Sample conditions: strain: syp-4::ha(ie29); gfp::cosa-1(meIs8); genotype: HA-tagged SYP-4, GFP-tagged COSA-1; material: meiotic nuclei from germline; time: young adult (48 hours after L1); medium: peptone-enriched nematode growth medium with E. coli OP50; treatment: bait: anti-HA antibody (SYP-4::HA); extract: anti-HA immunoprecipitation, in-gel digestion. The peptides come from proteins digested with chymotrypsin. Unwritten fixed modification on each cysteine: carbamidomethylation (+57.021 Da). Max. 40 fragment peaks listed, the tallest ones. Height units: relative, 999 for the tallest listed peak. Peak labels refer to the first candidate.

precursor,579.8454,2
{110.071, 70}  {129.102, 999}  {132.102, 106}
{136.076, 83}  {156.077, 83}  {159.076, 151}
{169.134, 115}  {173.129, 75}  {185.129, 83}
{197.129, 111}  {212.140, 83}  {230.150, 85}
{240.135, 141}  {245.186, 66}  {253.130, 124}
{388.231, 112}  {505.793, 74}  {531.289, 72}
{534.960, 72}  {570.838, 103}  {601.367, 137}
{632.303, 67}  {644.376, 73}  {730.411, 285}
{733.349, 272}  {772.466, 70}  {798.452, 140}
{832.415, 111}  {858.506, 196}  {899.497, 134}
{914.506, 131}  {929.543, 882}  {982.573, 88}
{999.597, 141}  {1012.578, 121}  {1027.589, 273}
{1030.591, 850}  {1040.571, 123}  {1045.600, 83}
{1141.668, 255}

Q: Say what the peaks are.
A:
| m/z | ion |
|---|---|
| 929.543 | y8 |
| 1030.591 | y9 |
| 730.411 | y6 |
| 1027.589 | b9 |
| 858.506 | y7 |
| 999.597 | a9 |
| 601.367 | y5 |
| 914.506 | b8 |
| 1012.578 | y9-H2O |
| 132.102 | y1 |
| 570.838 | precursor-H2O++ |
| 230.150 | b2 |
| 212.140 | b2-H2O |
| 185.129 | int AL |
| 245.186 | y2 |

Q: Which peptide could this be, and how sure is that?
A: KTAKEREALL [0.99]

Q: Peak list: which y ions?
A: y1, y2, y5, y6, y7, y8 and y9.

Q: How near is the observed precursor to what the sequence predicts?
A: A theoretical m/z of 579.8457 puts the error at -0.5 ppm.

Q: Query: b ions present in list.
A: b2, b8 and b9.

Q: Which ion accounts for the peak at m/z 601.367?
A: Identity of m/z 601.367: y5 - the last 5 residues (REALL), charge 1+.